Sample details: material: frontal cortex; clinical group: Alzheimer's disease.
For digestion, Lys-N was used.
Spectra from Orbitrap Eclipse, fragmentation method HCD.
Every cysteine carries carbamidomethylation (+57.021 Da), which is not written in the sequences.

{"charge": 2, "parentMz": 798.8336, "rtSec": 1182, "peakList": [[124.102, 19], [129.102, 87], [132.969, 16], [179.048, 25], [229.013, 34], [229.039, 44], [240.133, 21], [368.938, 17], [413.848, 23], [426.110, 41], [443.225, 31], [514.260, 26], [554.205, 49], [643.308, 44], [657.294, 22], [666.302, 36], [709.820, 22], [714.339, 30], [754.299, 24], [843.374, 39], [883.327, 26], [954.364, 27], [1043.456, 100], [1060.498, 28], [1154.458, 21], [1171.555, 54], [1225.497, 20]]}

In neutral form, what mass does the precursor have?
1595.653 Da, i.e. (m/z − 1.00728) × 2.

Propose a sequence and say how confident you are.
KGGEAAEAEAEKCSC
Estimated confidence: 0.99

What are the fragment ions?
179.05 [y1], 426.11 [y3], 443.23 [b5], 514.26 [b6], 554.21 [y4], 643.31 [b7], 657.29 [b13-H2O 2+], 666.30 [b13 2+], 709.82 [b14 2+], 714.34 [b8], 843.37 [b9], 883.33 [y7], 954.36 [y8], 1043.46 [b11], 1154.46 [y10], 1171.56 [b12], 1225.50 [y11]